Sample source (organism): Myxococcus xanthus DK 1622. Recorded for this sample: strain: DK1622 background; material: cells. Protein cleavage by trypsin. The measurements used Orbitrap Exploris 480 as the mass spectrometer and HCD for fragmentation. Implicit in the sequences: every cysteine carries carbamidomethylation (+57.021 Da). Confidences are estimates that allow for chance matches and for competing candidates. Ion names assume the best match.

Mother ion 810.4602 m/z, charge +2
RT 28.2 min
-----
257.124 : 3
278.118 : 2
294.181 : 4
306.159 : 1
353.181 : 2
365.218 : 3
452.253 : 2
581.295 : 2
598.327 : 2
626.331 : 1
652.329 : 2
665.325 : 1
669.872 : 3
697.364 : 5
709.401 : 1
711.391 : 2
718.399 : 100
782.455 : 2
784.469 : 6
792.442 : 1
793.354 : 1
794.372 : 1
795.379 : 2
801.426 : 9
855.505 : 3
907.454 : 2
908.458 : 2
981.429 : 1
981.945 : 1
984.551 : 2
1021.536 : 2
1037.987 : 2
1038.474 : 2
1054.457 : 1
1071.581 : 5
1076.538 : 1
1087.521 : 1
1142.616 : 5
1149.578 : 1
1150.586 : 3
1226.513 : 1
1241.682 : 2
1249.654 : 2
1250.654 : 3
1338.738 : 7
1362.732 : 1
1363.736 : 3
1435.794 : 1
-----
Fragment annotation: {"int. PPV": 294.18, "int. PPVA": 365.22, "int. PPVAS": 452.25, "int. PPVASE": 581.30, "y14++": 669.87, "y15-H2O++": 709.40, "y15++": 718.40, "y8+": 784.47, "y9+": 855.51, "y10+": 984.55, "y11+": 1071.58, "y12+": 1142.62, "y13+": 1241.68, "y14+": 1338.74, "y15+": 1435.79}
Interpretation: ALPPVASEAPVASALAR
Probability correct: 99%
Formula: C72H122N20O22 | Monoisotopic mass: 1618.9043 Da | Precursor error: +1.0 ppm | Share of listed intensity explained: 69% | Bond coverage: 8 of 16 | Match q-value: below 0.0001 | Protein match: Non-ribosomal peptide synthetase (MXAN_4296, Q1D4F2)